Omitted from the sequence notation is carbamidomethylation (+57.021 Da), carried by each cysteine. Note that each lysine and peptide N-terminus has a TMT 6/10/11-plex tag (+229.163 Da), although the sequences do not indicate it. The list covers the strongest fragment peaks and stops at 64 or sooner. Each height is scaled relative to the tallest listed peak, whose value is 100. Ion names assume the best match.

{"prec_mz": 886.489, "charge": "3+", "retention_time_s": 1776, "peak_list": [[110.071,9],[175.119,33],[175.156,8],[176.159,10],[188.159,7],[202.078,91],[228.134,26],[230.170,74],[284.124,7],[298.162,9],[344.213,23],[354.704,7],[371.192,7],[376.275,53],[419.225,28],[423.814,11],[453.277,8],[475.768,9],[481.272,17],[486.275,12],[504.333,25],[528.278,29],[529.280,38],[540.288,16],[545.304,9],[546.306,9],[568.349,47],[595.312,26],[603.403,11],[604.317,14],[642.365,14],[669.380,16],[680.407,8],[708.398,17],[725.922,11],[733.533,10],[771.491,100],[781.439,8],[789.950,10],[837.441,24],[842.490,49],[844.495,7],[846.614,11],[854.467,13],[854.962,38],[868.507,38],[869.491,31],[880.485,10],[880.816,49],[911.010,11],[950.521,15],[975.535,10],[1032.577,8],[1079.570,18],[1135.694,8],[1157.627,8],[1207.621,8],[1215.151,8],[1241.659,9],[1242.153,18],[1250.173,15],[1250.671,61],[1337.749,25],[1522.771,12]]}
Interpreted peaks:
mz,ion
376.275,y1
733.533,y2
846.614,y3
423.814,y3²⁺
1135.694,y5
568.349,y5²⁺
1337.749,y7
669.380,y7²⁺
725.922,y8²⁺
789.950,y9²⁺
854.467,y10²⁺
911.010,y11²⁺
975.535,y12²⁺
1157.627,y15²⁺
344.213,b1
481.272,b2
595.312,b3
298.162,b3²⁺
708.398,b4
354.704,b4²⁺
837.441,b5
419.225,b5²⁺
950.521,b6
475.768,b6²⁺
1079.570,b7
540.288,b7²⁺
1207.621,b8
604.317,b8²⁺
1522.771,b11
781.439,y9-NH3²⁺
453.277,a2
680.407,a4
880.485,parent-H2O³⁺
880.816,parent-NH3³⁺
228.134,internal NI
371.192,internal IEQ
110.071,imm H
230.170,tag ion
Likeliest peptide: NHNIEIEQISDCELKK - 0.99
PTMs: only the fixed ones | Formula: C106[13C]12H196N27[15N]3O36S | Calculated monoisotopic mass: 2656.4463 Da | Intensity explained: 50% | Bond coverage: 13 of 15 | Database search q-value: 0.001 | Observed mass: 2656.445 Da

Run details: Species sampled: Chryseobacterium sp. P567. Experimental condition: strain: WX1; material: cells; time: 24 h; medium: doxycycline degradation medium. The proteins underwent trypsin digestion. The spectra come from Orbitrap Exploris 480, and fragmentation was by HCD.